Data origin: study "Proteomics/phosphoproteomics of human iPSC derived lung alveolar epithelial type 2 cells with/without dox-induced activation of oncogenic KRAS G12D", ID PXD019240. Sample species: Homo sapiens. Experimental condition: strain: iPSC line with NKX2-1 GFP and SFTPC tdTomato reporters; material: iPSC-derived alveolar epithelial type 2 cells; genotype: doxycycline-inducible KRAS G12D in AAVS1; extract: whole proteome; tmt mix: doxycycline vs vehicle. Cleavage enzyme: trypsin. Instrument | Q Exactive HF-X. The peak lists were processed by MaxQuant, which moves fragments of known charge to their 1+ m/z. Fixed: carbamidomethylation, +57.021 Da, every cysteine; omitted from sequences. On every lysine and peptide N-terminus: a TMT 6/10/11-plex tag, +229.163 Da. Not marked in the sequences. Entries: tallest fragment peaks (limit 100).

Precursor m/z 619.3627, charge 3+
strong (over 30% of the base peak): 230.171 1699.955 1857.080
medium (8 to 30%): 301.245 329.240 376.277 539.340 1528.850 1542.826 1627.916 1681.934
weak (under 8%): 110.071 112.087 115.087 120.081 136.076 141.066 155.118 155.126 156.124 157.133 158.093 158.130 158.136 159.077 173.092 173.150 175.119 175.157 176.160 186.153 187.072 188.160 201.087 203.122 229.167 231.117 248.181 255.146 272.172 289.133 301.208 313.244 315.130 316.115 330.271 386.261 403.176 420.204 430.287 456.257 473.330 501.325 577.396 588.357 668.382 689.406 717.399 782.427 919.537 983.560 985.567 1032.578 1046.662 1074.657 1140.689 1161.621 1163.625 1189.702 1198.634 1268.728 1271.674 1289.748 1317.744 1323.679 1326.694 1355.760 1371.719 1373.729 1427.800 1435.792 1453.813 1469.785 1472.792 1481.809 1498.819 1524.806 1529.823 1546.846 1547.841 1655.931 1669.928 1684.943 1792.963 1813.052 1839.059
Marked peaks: y1 +K (376.28), y2 +Y (539.34), y3 +E (668.38), y4 +N (782.43), y6 +EK (1268.73), y7 +S (1355.76), b1 +V (329.24), b2 +T (430.29), b3 +A (501.33), b4 +S (588.36), b5 +E (717.40), b6 +K (1074.66), b8 +NE (1317.74), a1 (301.25), a3 (473.33), a5 (689.41), a6 (1046.66), a8 (1289.75), Y immonium (136.08), tag ion (230.17)
Peptide matches:
- VTASEKNEYK (prob. 99%)
PTMs: only the fixed ones
Formula: C74[13C]12H141N16[15N]3O25
Calculated monoisotopic mass: 1855.0660 Da
Bonds covered: 9 of 9
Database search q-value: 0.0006
Source protein: Gem-associated protein 6 (GEMIN6, Q8WXD5)
Protein's organism: Homo sapiens
Precursor neutral mass: 1855.066 Da
Residues whose order the peaks leave open: none